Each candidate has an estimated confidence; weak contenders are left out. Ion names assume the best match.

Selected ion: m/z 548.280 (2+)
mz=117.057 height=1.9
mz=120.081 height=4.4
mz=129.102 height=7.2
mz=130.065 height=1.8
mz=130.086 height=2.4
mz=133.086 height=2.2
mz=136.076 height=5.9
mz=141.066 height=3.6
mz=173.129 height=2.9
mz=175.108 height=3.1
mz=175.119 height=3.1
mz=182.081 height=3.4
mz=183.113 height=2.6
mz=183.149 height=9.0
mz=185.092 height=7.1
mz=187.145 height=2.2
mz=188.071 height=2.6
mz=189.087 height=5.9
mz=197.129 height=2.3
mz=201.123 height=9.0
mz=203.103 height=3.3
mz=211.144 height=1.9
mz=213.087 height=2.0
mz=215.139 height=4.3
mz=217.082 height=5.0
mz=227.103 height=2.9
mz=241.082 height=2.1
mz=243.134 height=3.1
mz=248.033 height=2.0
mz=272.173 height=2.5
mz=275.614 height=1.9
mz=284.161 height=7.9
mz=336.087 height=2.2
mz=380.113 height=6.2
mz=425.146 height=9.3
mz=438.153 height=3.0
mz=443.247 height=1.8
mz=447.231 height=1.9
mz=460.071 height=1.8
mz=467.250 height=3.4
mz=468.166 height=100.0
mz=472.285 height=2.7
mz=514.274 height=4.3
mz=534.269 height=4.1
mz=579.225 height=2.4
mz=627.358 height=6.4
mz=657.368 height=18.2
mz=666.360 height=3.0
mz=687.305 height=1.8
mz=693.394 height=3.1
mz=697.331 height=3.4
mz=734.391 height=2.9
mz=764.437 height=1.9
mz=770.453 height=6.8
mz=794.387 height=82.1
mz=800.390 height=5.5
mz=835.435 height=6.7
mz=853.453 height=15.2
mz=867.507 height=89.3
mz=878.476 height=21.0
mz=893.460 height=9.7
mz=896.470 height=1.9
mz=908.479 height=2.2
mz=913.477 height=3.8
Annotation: 794.387: y6 | 893.460: y7 | 284.161: b3-H2O | 185.092: b2-H2O | 136.076: imm. Y | 534.269: y4 | 697.331: y5 | 203.103: b2 | 175.119: y1 | 175.108: a2 | 447.231: y7 2+
Assignment: TTVPYMVER
Confidence: near certain
Formula: C48H78N12O15S | Share of listed intensity explained: 24% | Cleavages seen: 5 of 8 | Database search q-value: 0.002 | Organism: Homo sapiens | Measured neutral mass: 1094.545 Da | Residues whose order the peaks leave open: M6-E8
Further peaks fit a co-eluting peptide: SENAERILY (2+), giving 182.081: y1 | 217.082: b2 | 687.305: b6 | 693.394: y5 | 800.390: b7 | 878.476: y7 | 913.477: b8

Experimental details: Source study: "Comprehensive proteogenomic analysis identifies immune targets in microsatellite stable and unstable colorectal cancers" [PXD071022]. The sample originates from Homo sapiens. Sample details: material: primary tumor tissue (colon); clinical group: colorectal adenocarcinoma; extract: HLA class I peptides (W6/32 immunoprecipitation). The experiment did not involve protease digestion of the sample. Analysis was carried out on Orbitrap Ascend.